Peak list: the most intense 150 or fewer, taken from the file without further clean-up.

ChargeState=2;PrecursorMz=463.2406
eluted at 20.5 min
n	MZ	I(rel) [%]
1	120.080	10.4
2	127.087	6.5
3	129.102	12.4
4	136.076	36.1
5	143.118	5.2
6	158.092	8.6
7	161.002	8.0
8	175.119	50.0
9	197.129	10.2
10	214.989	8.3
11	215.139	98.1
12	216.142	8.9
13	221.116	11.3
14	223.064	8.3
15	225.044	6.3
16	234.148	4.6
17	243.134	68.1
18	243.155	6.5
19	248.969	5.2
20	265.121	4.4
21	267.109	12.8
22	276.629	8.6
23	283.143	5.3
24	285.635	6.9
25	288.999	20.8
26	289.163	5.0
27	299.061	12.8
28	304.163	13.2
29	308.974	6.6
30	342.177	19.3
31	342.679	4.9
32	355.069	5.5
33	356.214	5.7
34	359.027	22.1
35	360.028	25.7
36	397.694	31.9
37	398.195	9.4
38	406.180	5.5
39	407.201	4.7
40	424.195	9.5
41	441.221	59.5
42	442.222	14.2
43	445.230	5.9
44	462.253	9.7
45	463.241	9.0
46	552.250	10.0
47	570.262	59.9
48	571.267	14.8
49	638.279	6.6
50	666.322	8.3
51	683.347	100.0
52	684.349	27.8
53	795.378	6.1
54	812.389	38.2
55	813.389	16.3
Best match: LEIEHER (0.99)
PTMs: none; Chemical formula: C39H64N12O14; Precursor mass error: +0.2 ppm; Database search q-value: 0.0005; Protein match: Sensory/regulatory protein RpfC (GCM10007049_01940, A0A918UJ71); Residues: 261-267; Protein's organism: Echinicola pacifica; Precursor neutral mass: 924.467 Da
Fragment assignments: 683.347 -> y5; 215.139 -> a2; 243.134 -> b2; 570.262 -> y4; 441.221 -> y3; 175.119 -> y1; 812.389 -> y6; 397.694 -> y6-H2O++; 684.349 -> y5 isotope; 342.177 -> y5++; 813.389 -> y6 isotope; 571.267 -> y4 isotope; 442.222 -> y3 isotope; 304.163 -> y2; 267.109 -> internal EH; 552.250 -> y4-H2O; 424.195 -> y3-NH3; 398.195 -> y6-H2O++ isotope; 463.241 -> precursor++; 216.142 -> a2 isotope; 158.092 -> y1-NH3; 276.629 -> y4-H2O++; 666.322 -> y5-NH3; 285.635 -> y4++; 356.214 -> b3; 342.679 -> y5++ isotope

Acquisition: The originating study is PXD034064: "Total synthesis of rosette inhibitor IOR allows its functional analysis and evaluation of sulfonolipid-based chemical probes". Proteins were subjected to digestion with trypsin.